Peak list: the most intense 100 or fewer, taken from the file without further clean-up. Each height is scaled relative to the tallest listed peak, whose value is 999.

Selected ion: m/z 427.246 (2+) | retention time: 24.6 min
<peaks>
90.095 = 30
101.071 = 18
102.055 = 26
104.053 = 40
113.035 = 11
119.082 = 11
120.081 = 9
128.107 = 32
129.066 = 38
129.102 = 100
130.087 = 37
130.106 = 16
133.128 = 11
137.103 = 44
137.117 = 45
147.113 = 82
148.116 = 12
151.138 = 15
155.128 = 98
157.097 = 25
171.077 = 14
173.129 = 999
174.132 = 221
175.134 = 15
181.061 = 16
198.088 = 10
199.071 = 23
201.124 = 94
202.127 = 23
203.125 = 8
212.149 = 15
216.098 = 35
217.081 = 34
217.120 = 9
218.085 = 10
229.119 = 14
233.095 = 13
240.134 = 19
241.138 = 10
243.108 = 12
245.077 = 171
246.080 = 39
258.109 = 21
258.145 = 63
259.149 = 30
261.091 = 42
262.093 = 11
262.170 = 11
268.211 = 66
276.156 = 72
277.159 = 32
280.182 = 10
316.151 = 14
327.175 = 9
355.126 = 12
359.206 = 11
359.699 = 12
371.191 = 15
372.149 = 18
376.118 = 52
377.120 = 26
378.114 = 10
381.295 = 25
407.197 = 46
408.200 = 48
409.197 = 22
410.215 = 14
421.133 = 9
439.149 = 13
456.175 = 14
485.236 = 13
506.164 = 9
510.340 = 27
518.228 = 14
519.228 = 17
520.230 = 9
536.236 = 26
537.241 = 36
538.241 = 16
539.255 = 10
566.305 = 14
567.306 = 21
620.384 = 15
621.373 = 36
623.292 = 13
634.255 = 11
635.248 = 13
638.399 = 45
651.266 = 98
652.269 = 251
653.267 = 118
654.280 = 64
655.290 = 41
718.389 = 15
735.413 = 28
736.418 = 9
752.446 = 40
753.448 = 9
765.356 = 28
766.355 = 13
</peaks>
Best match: TNQEILK[+8.0142] (90%)
Chemical formula: C30[13C]6H64N8[15N]2O13
Calculated mass: 852.4796 Da
Intensity explained: 13%
Bond coverage: 6 of 6
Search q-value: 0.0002
Protein's organism: Homo sapiens
Neutral mass: 852.477 Da
Order taken from the database: none
Peaks accounted for:
| m/z | ion |
|---|---|
| 155.128 | y1 |
| 268.211 | y2 |
| 381.295 | y3 |
| 510.340 | y4 |
| 638.399 | y5 |
| 752.446 | y6 |
| 216.098 | b2 |
| 137.117 | y1-H2O |
| 620.384 | y5-H2O |
| 621.373 | y5-NH3 |
| 735.413 | y6-NH3 |
| 198.088 | b2-H2O |
| 199.071 | b2-NH3 |
| 456.175 | b4-NH3 |
| 101.071 | immonium Q |
| 102.055 | immonium E |
| 736.418 | y6-NH3 13C |
| 753.448 | y6 13C |

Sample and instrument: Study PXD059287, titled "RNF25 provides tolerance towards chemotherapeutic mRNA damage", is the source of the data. Source organism: Homo sapiens. Sample conditions: strain: HAP1; material: cells; dose: 5 µM; time: 4 hours; extract: diGly (ubiquitin remnant) peptide enrichment. Digestion protease: trypsin. Acquisition details: instrument Q Exactive Plus, fragmentation HCD.